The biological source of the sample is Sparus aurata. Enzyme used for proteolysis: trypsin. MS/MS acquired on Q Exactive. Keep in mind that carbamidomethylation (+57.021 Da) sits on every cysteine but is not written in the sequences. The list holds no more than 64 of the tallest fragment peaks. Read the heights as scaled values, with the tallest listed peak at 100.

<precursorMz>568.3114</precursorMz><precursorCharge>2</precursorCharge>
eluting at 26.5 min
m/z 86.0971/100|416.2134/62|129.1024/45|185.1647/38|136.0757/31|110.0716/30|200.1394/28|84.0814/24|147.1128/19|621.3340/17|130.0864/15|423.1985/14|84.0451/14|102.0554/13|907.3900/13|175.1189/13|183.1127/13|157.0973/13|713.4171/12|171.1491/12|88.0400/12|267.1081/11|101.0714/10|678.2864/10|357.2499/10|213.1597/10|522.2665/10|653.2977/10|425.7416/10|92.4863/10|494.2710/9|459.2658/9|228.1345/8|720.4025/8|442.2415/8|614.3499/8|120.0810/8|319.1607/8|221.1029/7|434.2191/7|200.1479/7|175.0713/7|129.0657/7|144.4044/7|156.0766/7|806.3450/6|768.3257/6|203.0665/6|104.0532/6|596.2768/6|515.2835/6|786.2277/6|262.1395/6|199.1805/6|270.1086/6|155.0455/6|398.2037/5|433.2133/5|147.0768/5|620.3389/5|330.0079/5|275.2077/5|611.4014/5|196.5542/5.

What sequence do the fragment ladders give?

From precursor m/z 568.3114 and charge 2+, the neutral mass comes to 1134.608 Da.

In the y series, reading runs from the C-terminus and begins at water plus a proton (19.018):
y1 147.1128: +128.0950 = K
y2 262.1395: +115.0267 = D
y3 319.1607: +57.0212 = G
y4 416.2134: +97.0527 = P
y5 515.2835: +99.0701 = V
y6 614.3499: +99.0664 = V
y7 713.4171: +99.0672 = V
Going from the last y ion to the whole peptide (MH+): 422.20 = an unresolved gap

b-ion ladder, read starting at the N-terminus, from a single proton (1.007):
b? 157.0973: +156.0900 = a gap that could be R, or G + V
b? 423.1985: +266.1012 = a gap that could be E + H
b? 522.2665: +99.0680 = V
b? 621.3340: +99.0675 = V
b? 720.4025: +99.0685 = V

Putting the steps together: <gap 156.0900><gap 266.1012>VVVPGDK. This is not a full sequence.

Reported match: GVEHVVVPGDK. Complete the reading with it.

GV weighs 156.090, for the gap of 156.0900.
EH weighs 266.102, for the gap of 266.1012.
Whole peptide: calculated 1134.603 Da, measured 1134.608.

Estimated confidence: 99%
Ion assignments: y1 at 147.1128; y2 at 262.1395; y3 at 319.1607; y4 at 416.2134; y5 at 515.2835; y6 at 614.3499; y7 at 713.4171; y8(2+) at 425.7416; b2 at 157.0973; b4 at 423.1985; b5 at 522.2665; b6 at 621.3340; b7 at 720.4025; y1-NH3 at 130.0864; y4-H2O at 398.2037; a2 at 129.1024; a5 at 494.2710; internal-PGD at 270.1086; Imm-E-H2O at 84.0451; Imm-K-NH3 at 84.0814; Imm-D at 88.0400; Imm-E at 102.0554; Imm-H at 110.0716